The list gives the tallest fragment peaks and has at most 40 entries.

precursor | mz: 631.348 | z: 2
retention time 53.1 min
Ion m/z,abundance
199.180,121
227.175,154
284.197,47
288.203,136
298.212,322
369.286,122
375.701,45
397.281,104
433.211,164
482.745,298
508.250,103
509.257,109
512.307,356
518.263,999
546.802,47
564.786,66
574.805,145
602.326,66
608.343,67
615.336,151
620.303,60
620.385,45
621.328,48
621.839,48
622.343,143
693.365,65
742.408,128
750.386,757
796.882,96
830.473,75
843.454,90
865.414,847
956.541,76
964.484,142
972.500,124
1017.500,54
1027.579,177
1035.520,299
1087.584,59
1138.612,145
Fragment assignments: 518.26 is y10^2 | 865.41 is y8 | 750.39 is y7 | 512.31 is b5 | 298.21 is b3 | 1035.52 is y10 | 482.75 is y9^2 | 433.21 is y8^2 | 227.18 is b2 | 574.81 is y11^2 | 622.34 is precursor-18^2 | 964.48 is y9 | 369.29 is a4 | 199.18 is a2 | 509.26 is y10-18^2 | 397.28 is b4 | 508.25 is y4 | 608.34 is b7-18 | 693.37 is y6 | 1087.58 is b11 | 1017.50 is y10-18 | 284.20 is int IAV | 375.70 is y7^2
ID: IIAVN(deam)GGKFGER
Match probability: 0.99
Elemental formula: C56H92N16O17 | Intensity explained: 78% | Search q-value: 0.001

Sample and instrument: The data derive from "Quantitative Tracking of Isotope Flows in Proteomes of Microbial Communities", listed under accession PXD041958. The study develops a proteomic stable isotope probing method that identifies and quantifies 15N incorporation into thousands of proteins from microbial community samples. It was validated with acid mine drainage biofilm standards of known 15N enrichment and then used to follow 15N flow from established into regrowing biofilms over time. These runs are repeat injections of one dynamic SIP sample at the first time point. Experimental condition: organism: acid mine drainage microbial community; material: biofilm; time: time point 0; setting: laboratory bioreactor, 40 °C, aerobic. The peptides come from proteins digested with trypsin. Instrument and fragmentation method: LTQ Orbitrap Velos, CID.